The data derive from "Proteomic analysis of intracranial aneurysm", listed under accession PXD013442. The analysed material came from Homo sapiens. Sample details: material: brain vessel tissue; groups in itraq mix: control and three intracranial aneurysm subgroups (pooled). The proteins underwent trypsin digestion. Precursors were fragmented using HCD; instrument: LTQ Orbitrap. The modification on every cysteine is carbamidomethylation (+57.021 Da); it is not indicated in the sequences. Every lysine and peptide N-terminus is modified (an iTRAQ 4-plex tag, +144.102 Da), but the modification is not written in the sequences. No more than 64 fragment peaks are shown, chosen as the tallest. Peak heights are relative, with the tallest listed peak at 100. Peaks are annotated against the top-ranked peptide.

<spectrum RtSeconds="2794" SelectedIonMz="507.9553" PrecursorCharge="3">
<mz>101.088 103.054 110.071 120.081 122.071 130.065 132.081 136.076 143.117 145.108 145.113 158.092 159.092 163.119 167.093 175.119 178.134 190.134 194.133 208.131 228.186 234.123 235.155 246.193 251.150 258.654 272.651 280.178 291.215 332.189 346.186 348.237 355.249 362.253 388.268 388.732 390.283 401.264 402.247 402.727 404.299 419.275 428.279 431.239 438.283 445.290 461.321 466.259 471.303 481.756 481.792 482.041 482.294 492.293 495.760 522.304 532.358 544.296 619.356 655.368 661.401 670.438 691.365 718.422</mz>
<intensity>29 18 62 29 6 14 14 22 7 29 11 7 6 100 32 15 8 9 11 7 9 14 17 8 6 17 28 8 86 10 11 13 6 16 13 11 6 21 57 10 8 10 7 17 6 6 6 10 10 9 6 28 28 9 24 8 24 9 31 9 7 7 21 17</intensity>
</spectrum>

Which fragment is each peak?
291.215 y_1 +K; 419.275 y_2 +Q; 532.358 y_3 +L; 661.401 y_4 +E; 718.422 y_5 +G; 208.131 b_2^2 +RN; 544.296 b_3 +E; 272.651 b_3^2; 691.365 b_4 +F; 346.186 b_4^2; 402.727 b_5^2 +L; 431.239 b_6^2 +G; 495.760 b_7^2 +E; 401.264 y_2-H2O; 402.247 y_2-NH3; 120.081 imm(F); 145.108 tag ion

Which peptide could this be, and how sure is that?
RNEFLGELQK
Confidence: 0.99

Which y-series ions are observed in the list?
y1, y2, y3, y4 and y5.

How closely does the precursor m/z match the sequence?
The calculated m/z comes out at 507.9591, for an error of -7.5 ppm.

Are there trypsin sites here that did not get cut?
1 (after R1).

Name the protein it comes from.
Septin-6 (SEPTIN6, Q14141), residues 328 to 337; the same sequence is also encoded elsewhere (other genes: 1).